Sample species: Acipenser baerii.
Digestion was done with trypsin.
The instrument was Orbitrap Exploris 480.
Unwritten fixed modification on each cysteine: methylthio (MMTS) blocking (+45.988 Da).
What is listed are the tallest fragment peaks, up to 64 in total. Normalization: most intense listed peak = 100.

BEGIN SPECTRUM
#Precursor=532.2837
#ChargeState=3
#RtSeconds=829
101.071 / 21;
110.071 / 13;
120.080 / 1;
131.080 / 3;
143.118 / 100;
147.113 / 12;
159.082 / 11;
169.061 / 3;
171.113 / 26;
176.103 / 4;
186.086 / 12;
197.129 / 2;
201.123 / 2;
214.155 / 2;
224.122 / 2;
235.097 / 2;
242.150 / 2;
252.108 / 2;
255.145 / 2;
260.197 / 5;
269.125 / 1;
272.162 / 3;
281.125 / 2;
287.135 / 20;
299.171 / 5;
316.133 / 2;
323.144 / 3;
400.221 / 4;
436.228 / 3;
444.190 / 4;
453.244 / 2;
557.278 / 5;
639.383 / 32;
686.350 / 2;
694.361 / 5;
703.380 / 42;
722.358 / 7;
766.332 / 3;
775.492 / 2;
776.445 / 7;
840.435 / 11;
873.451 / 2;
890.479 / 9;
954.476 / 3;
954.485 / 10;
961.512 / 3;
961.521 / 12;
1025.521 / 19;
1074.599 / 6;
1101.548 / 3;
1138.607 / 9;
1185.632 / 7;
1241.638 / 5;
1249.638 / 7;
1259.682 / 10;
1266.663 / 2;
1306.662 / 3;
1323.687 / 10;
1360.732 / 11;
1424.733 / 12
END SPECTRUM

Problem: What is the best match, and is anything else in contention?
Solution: AVTGQLANHPAM[+15.9949]QIK
Est. probability: 0.99

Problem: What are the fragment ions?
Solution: 143.12 = a2, 703.38 = y6, 639.38 = y6-CH4SO, 171.11 = b2, 101.07 = immonium Q, 287.14 = TGQ internal, 1025.52 = y9, 110.07 = immonium H, 186.09 = GQ internal, 1424.73 = y13, 147.11 = y1, 961.52 = y9-CH4SO, 1360.73 = y13-CH4SO, 840.44 = y7, 1323.69 = y12, 954.49 = y8, 1259.68 = y12-CH4SO, 890.48 = y8-CH4SO, 1138.61 = y10, 776.45 = y7-CH4SO, 1249.64 = y11-NH3, 1074.60 = y10-CH4SO, 260.20 = y2, 299.17 = GQL internal, 557.28 = PAM[+15.9949]QI internal, 400.22 = TGQL internal, 444.19 = PAM[+15.9949]Q internal, 436.23 = LANH internal, 272.16 = b3, 323.14 = ANH internal, 1306.66 = y12-NH3, 1266.66 = y11, 201.12 = VT internal, 214.16 = QL-CO internal, 316.13 = PAM[+15.9949] internal, 686.35 = y6-NH3, 252.11 = NH internal, 242.15 = QL internal, 269.13 = TGQ-H2O internal

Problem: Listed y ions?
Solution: y1, y2, y6, y7, y8, y9, y10, y11, y12 and y13.

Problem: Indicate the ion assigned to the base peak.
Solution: The ion observed at m/z 143.118 is a2. It represents the first 2 residues (AV), charge 1+, minus CO.

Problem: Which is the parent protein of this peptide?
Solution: Vitellogenin (EOD39_12989, A0A662YPP2, Acipenser ruthenus), residues 1244 to 1258.

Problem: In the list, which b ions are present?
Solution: b2 and b3.